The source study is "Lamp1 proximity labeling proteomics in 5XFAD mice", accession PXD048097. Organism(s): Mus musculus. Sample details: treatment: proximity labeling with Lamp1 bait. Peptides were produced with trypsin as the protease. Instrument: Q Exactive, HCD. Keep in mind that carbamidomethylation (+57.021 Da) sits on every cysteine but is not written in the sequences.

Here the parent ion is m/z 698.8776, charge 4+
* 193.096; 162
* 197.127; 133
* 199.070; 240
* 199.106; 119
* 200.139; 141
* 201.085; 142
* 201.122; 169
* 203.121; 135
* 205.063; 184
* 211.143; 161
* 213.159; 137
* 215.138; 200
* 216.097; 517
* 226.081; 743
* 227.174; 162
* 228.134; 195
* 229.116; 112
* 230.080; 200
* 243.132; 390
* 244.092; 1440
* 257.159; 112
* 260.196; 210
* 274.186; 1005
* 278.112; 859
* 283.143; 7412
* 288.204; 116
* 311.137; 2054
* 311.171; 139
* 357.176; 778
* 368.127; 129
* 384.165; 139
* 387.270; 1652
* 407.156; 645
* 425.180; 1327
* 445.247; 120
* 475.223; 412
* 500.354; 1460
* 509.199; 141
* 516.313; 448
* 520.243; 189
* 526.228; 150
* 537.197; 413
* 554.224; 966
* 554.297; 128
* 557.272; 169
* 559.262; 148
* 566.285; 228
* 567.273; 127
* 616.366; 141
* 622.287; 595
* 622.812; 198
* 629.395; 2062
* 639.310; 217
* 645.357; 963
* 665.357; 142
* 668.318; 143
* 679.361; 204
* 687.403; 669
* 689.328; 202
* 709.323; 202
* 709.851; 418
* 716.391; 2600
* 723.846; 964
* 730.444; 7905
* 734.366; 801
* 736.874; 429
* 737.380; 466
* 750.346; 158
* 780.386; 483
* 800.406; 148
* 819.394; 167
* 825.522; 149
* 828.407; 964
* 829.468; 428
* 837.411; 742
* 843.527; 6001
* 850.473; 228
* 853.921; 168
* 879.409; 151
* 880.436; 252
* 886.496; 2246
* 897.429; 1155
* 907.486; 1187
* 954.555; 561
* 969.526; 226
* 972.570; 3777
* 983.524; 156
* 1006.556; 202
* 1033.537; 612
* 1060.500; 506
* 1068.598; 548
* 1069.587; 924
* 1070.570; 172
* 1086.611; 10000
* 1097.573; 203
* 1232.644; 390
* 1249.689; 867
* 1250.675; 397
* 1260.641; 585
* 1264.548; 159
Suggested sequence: LSAQIHEHQSLLDGSGLVGYAQEVLK
Posterior probability: 90%
Mods: none
Elemental formula: C123H198N34O40
Theoretical neutral mass: 2791.4505 Da
Intensity explained: 8%
Bonds covered: 12 of 25
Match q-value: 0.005
Protein match: Tripartite motif-containing protein 46 (Trim46, Q7TNM2)
Species: Mus musculus
Order not fixed by the main ion series: L1-S2, A3-S10, G14-G16, Q22-V24, L25-K26
Annotation: 907.49 -> y8+, 828.41 -> b16-H2O++, 837.41 -> b16++, 687.40 -> y6+, 737.38 -> b13++ isotope, 736.87 -> b13++, 709.85 -> y14-NH3++, 566.29 -> b10++, 850.47 -> y7+, 260.20 -> y2+, 679.36 -> b12++, 1006.56 -> y9+, 622.81 -> b11++, 557.27 -> b10-H2O++, 201.12 -> b2+, 616.37 -> y5+, 445.25 -> y8-H2O++